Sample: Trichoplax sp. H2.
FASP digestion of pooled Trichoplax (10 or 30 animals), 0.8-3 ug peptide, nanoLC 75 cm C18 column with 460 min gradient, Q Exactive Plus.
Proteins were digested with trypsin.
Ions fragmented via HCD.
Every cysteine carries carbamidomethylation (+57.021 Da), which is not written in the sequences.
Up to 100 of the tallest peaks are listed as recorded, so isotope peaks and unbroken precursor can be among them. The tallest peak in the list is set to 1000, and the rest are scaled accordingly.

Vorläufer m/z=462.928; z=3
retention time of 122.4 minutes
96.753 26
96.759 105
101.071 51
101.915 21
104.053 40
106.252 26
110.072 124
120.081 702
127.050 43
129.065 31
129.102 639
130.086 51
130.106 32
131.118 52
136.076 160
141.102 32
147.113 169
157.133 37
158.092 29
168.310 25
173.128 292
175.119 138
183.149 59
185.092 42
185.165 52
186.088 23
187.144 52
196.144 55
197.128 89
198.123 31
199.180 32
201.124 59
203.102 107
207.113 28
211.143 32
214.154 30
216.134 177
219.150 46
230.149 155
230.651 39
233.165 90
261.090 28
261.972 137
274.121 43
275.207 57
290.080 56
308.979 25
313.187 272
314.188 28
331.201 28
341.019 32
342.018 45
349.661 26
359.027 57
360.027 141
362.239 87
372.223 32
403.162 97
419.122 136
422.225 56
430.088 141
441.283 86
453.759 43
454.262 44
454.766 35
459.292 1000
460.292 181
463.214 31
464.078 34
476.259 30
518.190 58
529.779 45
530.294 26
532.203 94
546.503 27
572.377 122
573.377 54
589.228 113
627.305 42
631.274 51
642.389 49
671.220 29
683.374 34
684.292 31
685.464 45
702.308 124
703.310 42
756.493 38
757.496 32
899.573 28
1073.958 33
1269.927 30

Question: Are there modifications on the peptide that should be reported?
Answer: Nope.

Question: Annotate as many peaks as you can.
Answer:
147.11  y(1)+ +K
275.21  y(2)+ +K
362.24  y(3)+ +S
459.29  y(4)+ +P
230.15  y(4)++
572.38  y(5)+ +I
685.46  y(6)+ +I
756.49  y(7)+ +A
274.12  b(2)+ +IC
403.16  b(3)+ +E
532.20  b(4)+ +E
631.27  b(5)+ +V
702.31  b(6)+ +A
129.10  y(1)-H2O+
130.09  y(1)-NH3+
441.28  y(4)-H2O+
313.19  internal-PSK
419.12  internal-CEE
518.19  internal-CEEV
130.11  y(1)-H2O+ M+1
230.65  y(4)++ M+1
314.19  internal-PSK M+1
460.29  y(4)+ M+1
573.38  y(5)+ M+1
703.31  b(6)+ M+1
757.50  y(7)+ M+1

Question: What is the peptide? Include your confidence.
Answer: ICEEVAIIPSKK (confidence 99%)

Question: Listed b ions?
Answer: b2, b3, b4, b5 and b6.

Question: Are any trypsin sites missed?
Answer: No cut occurred after K11, so the count is 1.

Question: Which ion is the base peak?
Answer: The signal at m/z 459.292 corresponds to y(4)+, namely the last 4 residues (PSKK), charge 1+.